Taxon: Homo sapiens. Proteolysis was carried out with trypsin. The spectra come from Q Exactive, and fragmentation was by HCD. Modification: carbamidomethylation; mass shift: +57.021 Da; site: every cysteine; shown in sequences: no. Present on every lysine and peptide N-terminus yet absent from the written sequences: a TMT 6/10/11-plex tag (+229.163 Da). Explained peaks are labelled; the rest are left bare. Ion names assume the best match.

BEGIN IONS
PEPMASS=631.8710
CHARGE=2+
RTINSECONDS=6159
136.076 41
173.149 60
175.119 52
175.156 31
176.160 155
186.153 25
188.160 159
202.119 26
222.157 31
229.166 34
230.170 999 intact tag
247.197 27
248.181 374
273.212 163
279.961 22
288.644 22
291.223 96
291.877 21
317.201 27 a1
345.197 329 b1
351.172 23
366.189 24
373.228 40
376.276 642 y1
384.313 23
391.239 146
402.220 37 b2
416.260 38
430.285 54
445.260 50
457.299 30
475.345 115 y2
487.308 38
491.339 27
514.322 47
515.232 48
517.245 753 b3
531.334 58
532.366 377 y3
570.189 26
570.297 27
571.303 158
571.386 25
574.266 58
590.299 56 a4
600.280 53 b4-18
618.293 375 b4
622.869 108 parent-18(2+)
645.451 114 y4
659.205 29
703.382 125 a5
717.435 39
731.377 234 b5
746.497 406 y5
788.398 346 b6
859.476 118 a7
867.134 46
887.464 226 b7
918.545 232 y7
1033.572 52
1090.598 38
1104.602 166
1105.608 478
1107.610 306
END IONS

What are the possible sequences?
DGDTIGVK
Conf.: high, 99%